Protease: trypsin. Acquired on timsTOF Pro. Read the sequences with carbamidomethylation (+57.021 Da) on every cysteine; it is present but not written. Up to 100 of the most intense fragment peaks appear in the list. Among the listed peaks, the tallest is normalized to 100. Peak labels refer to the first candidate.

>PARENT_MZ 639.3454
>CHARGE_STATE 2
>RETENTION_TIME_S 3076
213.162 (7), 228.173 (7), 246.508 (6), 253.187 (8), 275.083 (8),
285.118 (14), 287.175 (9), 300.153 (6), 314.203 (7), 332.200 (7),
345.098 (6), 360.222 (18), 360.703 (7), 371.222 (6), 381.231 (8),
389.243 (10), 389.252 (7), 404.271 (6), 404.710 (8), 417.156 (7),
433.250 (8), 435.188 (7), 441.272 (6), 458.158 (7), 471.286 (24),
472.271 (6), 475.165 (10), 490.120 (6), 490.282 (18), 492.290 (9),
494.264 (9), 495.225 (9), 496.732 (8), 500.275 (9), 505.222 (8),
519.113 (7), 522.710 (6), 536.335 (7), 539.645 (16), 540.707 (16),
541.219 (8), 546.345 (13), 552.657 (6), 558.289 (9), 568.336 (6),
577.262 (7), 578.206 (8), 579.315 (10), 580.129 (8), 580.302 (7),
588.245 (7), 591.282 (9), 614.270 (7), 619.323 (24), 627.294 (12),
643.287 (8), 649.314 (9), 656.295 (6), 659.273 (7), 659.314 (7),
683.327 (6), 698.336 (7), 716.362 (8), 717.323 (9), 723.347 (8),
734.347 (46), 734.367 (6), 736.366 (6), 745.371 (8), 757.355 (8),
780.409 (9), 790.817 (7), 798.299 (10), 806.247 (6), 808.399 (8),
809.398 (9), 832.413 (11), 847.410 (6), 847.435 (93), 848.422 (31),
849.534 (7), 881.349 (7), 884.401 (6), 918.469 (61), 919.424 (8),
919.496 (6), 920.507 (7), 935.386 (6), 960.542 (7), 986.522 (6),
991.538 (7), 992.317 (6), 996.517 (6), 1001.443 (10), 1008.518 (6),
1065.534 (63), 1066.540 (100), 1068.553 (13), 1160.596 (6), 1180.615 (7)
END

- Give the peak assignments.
  y3 +ELK at 389.243, y4 +T at 490.282, y5 +E at 619.323, y6 +D at 734.347, y7 +L at 847.435, y8 +A at 918.469, y9 +F at 1065.534, b2 +VI at 213.162, b3 +F at 360.222, y3-H2O at 371.222, y4-H2O at 472.271, y6-NH3 at 717.323, y10-H2O at 1160.596, internal-ALD at 300.153, internal-DETE at 475.165

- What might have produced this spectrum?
  1. VIFALDETELK, probability 0.99

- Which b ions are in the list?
  b2 and b3.

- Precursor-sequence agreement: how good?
  Theory gives m/z 639.3530; the error is then -11.9 ppm.

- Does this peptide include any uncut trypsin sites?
  No missed cleavages.

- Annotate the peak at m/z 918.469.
  The ion at m/z 918.469 is y8, corresponding to the last 8 residues (ALDETELK), charge 1+.